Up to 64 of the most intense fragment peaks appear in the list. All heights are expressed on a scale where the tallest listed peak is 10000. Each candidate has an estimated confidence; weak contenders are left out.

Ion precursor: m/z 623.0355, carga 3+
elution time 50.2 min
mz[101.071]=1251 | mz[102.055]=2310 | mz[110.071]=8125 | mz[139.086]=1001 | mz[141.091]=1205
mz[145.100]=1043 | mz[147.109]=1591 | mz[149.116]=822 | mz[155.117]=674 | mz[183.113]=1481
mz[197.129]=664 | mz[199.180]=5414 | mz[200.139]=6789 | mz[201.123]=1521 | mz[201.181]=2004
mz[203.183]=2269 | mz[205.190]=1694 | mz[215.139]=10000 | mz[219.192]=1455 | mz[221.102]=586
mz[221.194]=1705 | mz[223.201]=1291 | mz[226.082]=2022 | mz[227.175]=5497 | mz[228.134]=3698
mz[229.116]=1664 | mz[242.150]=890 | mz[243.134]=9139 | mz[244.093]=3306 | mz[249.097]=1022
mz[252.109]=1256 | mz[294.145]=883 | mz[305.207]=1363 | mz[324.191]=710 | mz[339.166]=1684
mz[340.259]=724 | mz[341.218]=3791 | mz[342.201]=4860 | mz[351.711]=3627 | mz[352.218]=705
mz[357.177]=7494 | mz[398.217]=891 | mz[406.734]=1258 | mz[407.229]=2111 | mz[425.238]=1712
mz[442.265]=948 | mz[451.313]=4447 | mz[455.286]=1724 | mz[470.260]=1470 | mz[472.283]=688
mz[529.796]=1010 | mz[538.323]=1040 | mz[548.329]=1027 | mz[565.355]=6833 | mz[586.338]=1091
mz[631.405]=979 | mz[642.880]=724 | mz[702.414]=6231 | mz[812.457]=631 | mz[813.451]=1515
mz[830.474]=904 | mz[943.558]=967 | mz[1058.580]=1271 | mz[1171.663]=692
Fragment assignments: 451.313 y1 +K[+304.2054], 565.355 y2 +N, 702.414 y3 +H, 351.711 y3^2+, 830.474 y4 +Q, 943.558 y5 +L, 472.283 y5^2+, 1058.580 y6 +D, 529.796 y6^2+, 1171.663 y7 +L, 586.338 y7^2+, 642.880 y8^2+ +L, 243.134 b2 +LE, 357.177 b3 +N, 470.260 b4 +L, 548.329 y2-17, 813.451 y4-17, 407.229 y4-17^2+, 339.166 b3-18, 215.139 a2, 442.265 a4, 199.180 int. LL-28, 200.139 int. NL-28, 201.123 int. LD-28, 226.082 int. EN-18, 227.175 int. LL, 228.134 int. NL, 229.116 int. LD, 242.150 int. LQ, 244.093 int. EN, 252.109 int. HN, 340.259 int. LLL, 341.218 int. NLL, 342.201 int. LLD, 455.286 int. LLLD, 101.071 imm Q, 102.055 imm E, 110.071 imm H
Match: LENLLLLDLQHNK[+304.2054], probability 99%
Mods: an iTRAQ 8-plex tag on K13
Elemental formula: C77[13C]7H143N22[15N]O24
Calculated monoisotopic mass: 1866.0882 Da
Precursor mass error: -1.9 ppm
Intensity explained: 79%
Bonds covered: 11 of 12
Stretches of unproven order: L1-E2

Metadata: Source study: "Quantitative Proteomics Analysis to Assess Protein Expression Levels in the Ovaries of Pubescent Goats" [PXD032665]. The sample originates from Capra hircus. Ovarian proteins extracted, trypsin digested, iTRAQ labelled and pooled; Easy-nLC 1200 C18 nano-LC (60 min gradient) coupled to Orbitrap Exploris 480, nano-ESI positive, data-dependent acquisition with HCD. Experimental condition: strain: Anhui white goat; material: ovary; itraq mix: prepubertal and pubertal ovaries. Enzyme used for proteolysis: trypsin.